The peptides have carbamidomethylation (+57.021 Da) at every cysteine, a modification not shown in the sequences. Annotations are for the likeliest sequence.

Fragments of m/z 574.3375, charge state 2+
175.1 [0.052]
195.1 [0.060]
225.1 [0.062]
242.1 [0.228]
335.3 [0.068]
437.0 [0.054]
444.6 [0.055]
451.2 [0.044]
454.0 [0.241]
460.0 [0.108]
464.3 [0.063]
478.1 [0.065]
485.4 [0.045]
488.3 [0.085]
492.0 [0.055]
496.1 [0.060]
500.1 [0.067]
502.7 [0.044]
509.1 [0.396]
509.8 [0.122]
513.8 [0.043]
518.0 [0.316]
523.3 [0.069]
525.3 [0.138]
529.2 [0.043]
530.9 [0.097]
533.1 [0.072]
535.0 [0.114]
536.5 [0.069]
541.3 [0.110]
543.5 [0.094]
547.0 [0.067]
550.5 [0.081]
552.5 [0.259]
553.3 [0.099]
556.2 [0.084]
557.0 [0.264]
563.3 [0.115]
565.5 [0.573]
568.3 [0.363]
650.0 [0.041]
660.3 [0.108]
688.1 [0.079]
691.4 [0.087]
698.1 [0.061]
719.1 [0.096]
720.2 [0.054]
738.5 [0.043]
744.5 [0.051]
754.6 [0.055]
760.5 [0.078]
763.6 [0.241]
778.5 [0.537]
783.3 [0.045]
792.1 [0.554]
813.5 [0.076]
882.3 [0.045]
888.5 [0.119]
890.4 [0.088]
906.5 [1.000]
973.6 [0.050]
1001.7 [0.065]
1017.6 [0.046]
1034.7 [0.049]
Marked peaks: 335.3 y3, 464.3 y4, 563.3 y5, 691.4 y6, 778.5 y7, 906.5 y8, 454.0 y8^2+, 1034.7 y9, 518.0 y9^2+, 242.1 b2, 813.5 b7, 1001.7 b9, 760.5 y7-H2O, 888.5 y8-H2O, 1017.6 y9-NH3, 509.1 y9-H2O^2+, 225.1 b2-NH3, 568.3 b5-NH3, 973.6 a9, 565.5 p-H2O^2+
Plausible peptides:
#1 IQKSKVESTK, near certain, 99%
Chemical formula: C49H90N14O17; Mass error: -0.3 ppm; Explained intensity: 52%; Bonds covered: 8 of 9; Organism: Pogona vitticeps; Observed mass: 1146.660 Da; Order not fixed by the main ion series: S8-T9

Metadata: Sampled organism(s): Pogona vitticeps. The proteins had been digested by trypsin. The measurements were made on Orbitrap Fusion Lumos. MS2 resolution: low (0.5 m/z tolerance).